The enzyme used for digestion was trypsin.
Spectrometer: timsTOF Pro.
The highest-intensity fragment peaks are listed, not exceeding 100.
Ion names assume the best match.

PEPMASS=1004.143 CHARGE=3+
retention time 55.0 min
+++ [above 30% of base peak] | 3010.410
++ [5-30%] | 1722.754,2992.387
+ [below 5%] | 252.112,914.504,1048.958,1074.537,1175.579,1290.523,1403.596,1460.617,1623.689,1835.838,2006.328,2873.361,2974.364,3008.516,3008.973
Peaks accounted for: b2 (252.11), y9 (914.50), b17++ (1048.96), y10 (1074.54), y11 (1175.58), b10 (1290.52), b11 (1403.60), b12 (1460.62), b13 (1623.69), b14 (1722.75), b15 (1835.84), y25 (2873.36), precursor (3010.41)
Rank 1: HNHGFMWNEHLGYVLTC(+57.02)PSNLGTGLR
ID confidence: fairly high, 90%
Could also be: none
Theoretical neutral mass: 3009.4126 Da
Share of listed intensity explained: 89%
Observed mass: 3009.407 Da
Order not fixed by the main ion series: H3-H10, P18-R26